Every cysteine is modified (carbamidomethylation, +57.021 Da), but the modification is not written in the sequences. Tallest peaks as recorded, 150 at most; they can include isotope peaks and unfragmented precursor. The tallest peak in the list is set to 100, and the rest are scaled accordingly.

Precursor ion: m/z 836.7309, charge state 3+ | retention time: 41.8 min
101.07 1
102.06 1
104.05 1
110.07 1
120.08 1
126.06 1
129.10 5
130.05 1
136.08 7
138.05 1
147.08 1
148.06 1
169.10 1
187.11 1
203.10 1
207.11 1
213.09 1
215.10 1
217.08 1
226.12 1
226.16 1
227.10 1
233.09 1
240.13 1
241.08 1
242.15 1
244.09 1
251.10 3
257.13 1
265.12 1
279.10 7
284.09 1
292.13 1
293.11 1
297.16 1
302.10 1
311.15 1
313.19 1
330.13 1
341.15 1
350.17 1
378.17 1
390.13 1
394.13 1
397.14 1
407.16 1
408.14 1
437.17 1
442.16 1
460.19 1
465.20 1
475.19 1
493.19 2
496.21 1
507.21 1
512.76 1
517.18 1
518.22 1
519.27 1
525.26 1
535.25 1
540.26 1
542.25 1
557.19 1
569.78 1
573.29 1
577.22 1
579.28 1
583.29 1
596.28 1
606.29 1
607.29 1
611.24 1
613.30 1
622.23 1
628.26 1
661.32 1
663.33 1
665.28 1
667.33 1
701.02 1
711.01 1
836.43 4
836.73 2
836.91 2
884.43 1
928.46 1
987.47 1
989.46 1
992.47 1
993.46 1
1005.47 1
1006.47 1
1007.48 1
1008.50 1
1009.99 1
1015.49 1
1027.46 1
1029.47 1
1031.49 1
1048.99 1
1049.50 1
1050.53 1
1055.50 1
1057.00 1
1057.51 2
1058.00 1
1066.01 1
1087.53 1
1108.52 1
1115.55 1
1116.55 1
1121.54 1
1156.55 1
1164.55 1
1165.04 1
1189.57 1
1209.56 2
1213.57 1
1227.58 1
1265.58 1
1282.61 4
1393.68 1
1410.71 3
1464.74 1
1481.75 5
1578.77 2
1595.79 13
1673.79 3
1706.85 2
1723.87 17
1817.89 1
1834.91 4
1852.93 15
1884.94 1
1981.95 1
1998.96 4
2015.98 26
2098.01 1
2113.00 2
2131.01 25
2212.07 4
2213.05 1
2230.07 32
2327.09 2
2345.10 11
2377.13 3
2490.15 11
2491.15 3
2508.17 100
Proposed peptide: YDVDYEKNAKGSNYWRNRVM, near certain, 99%
Modifications: none
Formula: C110H162N32O34S
Error: +2.3 ppm
Share of listed intensity explained: 82%
Cleavages seen: 14 of 19
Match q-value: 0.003
Protein match: Protein disulfide-isomerase A3 (Pdia3, P27773)
Protein positions: 265-284
Taxon: Mus musculus
Measured neutral mass: 2507.171 Da
Order not fixed by the main ion series: Y14-R16, N17-M20
Assignments: y4 (519.27); y7^2 (512.76); y8^2 (569.78); y9^2 (613.30); y10 (1282.61); y11 (1410.71); y12 (1481.75); y13 (1595.79); y14 (1723.87); y15 (1852.93); y16 (2015.98); y16^2 (1008.50); y17 (2131.01); y17^2 (1066.01); y17^3 (711.01); y18 (2230.07); y18^2 (1115.55); y19 (2345.10); b2 (279.10); b3 (378.17); b4 (493.19); y11-NH3 (1393.68); y13-NH3 (1578.77); y14-NH3 (1706.85); y15-H2O (1834.91); y16-NH3 (1998.96); y17-H2O (2113.00); y17-H2O^2 (1057.00); y17-NH3^2 (1057.51); y18-H2O (2212.07); y19-H2O (2327.09); y19-NH3^2 (1164.55); b4-H2O (475.19); b11-H2O (1265.58); a2 (251.10); a3 (350.17); a4 (465.20); precursor^3 (836.73); precursor (2508.17); DV-CO internal (187.11); DV internal (215.10); YE-CO internal (265.12); YE internal (293.11); DVD internal (330.13); DYE-H2O internal (390.13); DYE internal (408.14); YEKN internal (535.25); imm E (102.06); imm M (104.05); imm Y (136.08)

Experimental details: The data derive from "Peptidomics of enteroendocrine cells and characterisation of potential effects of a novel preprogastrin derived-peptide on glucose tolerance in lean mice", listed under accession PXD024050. The specimen is from Mus musculus. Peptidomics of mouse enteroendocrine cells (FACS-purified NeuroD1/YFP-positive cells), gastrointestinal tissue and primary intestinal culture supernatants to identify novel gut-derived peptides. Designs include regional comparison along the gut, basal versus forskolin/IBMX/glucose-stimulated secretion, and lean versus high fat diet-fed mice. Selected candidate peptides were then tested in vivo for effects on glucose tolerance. Enzyme: none (no digestion step). Run on Q Exactive.